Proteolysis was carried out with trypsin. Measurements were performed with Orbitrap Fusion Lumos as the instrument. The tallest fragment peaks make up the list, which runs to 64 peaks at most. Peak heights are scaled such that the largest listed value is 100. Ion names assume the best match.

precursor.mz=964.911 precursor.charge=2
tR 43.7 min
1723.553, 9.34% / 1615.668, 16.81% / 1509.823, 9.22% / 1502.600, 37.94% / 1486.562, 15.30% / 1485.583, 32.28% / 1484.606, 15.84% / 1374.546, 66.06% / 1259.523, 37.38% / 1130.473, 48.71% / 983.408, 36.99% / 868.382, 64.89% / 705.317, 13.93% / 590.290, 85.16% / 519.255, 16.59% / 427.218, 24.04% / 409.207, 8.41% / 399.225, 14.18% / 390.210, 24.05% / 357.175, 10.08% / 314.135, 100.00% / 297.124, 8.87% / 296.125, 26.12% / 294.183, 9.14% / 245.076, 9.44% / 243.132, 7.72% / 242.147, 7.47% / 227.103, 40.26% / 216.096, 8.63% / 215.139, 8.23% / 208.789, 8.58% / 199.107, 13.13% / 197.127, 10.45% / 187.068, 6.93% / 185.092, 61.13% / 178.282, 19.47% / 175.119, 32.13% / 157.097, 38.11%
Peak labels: 175.119 y1, 390.210 y3, 519.255 y4, 590.290 y5, 705.317 y6, 868.382 y7, 983.408 y8, 1130.473 y9, 1259.523 y10, 1374.546 y11, 1502.600 y12, 1615.668 y13, 185.092 b2, 314.135 b3, 427.218 b4, 1484.606 y12-H2O, 1485.583 y12-NH3, 296.125 b3-H2O, 409.207 b4-H2O, 157.097 a2, 399.225 a4, 199.107 int(PE-CO), 215.139 int(EL-CO), 216.096 int(SQ), 227.103 int(PE), 243.132 int(EL), 245.076 int(DE), 357.175 int(LQD)
Likeliest peptide: SPELQDEFN[Deamidated]YN[Deamidated]AESQR
Conf.: very high
Modifications: deamidation on N9 and deamidation on N11
Elemental formula: C81H117N21O34
Calculated monoisotopic mass: 1927.8072 Da
Share of listed intensity explained: 90%
Bonds covered: 13 of 15
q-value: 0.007
Measured neutral mass: 1927.807 Da